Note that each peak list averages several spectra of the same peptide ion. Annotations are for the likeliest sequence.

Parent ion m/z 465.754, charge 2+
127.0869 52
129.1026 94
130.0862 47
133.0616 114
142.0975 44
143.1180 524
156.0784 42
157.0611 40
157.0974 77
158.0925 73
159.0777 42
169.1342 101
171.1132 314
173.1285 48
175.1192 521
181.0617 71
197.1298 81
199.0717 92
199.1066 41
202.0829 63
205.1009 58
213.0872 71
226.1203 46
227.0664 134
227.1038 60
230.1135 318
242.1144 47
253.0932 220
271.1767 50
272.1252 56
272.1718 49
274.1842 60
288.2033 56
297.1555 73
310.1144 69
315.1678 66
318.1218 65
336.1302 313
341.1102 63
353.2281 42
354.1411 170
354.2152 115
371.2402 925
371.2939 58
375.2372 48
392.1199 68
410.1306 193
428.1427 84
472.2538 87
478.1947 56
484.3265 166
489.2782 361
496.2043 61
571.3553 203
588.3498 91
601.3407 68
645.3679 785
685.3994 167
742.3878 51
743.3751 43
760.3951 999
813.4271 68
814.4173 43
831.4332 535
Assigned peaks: 175.12 = y1 +R | 288.20 = y2 +L | 375.24 = y3 +S | 489.28 = y4 +N | 588.35 = y5 +V | 645.37 = y6 +G | 760.40 = y7 +D | 831.43 = y8 +A | 171.11 = b2 +VA | 158.09 = y1-NH3 | 271.18 = y2-NH3 | 472.25 = y4-NH3 | 742.39 = y7-H2O | 743.38 = y7-NH3 | 813.43 = y8-H2O | 143.12 = a2 | 129.10 = int. GV-CO | 157.10 = int. GV | 202.08 = int. NS | 272.13 = int. DGV | 297.16 = int. NSL-H2O | 315.17 = int. NSL | 814.42 = y8-H2O isotope
Putative peptide: VADGVNSLR
ID confidence: 0.99
Molecular formula: C38H67N13O14
Monoisotopic mass: 929.4930 Da
Explained intensity: 52%
Bond coverage: 8 of 8
Taxon: Escherichia coli
Residues whose order the peaks leave open: none

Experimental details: The material is from Escherichia coli. The peptide ions were fragmented by HCD.